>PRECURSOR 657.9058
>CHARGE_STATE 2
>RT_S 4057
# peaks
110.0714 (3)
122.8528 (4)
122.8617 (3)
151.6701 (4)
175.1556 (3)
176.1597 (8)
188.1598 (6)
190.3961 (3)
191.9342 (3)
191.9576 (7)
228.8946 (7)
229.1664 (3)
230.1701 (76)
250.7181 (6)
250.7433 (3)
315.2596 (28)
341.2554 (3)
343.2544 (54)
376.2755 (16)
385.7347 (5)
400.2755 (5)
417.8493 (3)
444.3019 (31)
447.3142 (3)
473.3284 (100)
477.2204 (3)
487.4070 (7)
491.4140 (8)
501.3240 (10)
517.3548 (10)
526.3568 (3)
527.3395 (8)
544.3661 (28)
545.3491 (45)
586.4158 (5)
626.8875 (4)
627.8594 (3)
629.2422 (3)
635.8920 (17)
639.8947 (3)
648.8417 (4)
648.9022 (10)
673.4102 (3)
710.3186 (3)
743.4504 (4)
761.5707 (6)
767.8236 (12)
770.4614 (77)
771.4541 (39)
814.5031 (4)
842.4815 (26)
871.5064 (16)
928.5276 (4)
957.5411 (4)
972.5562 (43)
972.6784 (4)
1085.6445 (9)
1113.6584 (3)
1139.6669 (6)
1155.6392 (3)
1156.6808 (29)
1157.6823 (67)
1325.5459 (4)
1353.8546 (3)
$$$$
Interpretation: (tmt)-ITTPEAPK(tmt)
Probability: 99%
Could also be: none close
Mods: a TMT 6/10/11-plex tag on the N-terminus and a TMT 6/10/11-plex tag on K8 | Chemical formula: C54[13C]8H105N11[15N]2O17 | Calculated mass: 1313.7960 Da | Error: +0.8 ppm | Intensity explained: 62% | Bond coverage: 7 of 7 | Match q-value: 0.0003 | Observed mass: 1313.797 Da | Residues the ladder does not order: none
Assigned peaks:
ion	m/z
y2	473.3284
y5	770.4614
intact tag	230.1701
b1	343.2544
b3	545.3491
y7	972.5562
b2	444.3019
y3	544.3661
a1	315.2596
b6	842.4815
y6	871.5064
y1	376.2755
prec-H2O^2	648.9022
a3	517.3548
b3-H2O	527.3395
y5^2	385.7347
y4	673.4102
y3-H2O	526.3568

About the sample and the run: This one is from Lacticaseibacillus rhamnosus. Sample conditions: strain: BS-Pro-8 (KCTC 15876BP); material: bacterial vesicles (extracellular vesicles and cell-derived vesicles, pooled); method: TMT 6-plex, nano-LC C18, Orbitrap Exploris 480; tmt channels: extracellular vesicles and cell-derived vesicles. Cleavage enzyme: trypsin. The peptide ions were fragmented by HCD.